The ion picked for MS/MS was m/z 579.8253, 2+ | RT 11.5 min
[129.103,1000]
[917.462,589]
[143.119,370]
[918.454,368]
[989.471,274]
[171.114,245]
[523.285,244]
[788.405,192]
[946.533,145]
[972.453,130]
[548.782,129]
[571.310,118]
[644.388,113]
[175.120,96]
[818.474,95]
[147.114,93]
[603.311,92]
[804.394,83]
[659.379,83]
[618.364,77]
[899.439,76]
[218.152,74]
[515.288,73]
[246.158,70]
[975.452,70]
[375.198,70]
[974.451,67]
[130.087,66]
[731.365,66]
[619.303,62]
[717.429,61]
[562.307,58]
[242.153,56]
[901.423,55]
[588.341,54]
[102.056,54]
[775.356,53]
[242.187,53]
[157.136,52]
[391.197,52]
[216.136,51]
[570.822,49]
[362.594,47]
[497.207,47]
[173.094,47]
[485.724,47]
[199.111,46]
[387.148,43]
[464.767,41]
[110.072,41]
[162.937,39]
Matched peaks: y1 +K 147.114, y2 +A 218.152, y5 +LQE 588.341, y6 +A 659.379, y7 +E 788.405, y8 +E 917.462, y9^2 +K 523.285, b2 +IK 242.187, b5 +EEA 571.310, y1-H2O 129.103, y1-NH3 130.087, y8-H2O 899.439, prec-H2O^2 570.822, immonium E 102.056
Peptide candidates:
1) IKEEALQEAK	99%
Modified residues: none
Mass error: +5.9 ppm
Intensity explained: 44%
Bond coverage: 7 of 9
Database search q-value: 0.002
Protein: Uncharacterized protein (SAMN02745219_02499, A0A1M6J456)
Location: 239-248
Order not shown by the fragments: L6-E8

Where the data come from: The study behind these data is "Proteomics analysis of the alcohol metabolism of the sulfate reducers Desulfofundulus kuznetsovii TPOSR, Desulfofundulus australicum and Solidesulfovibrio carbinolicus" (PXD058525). Experimental condition: material: cells; genotype: wild type; treatment: electron donor: methanol; dose: 20 mM; medium: sulfate basal medium with cobalt and vitamin B12; time: mid-exponential phase. Protease: trypsin. Recorded with HCD fragmentation (instrument: Orbitrap Exploris 480).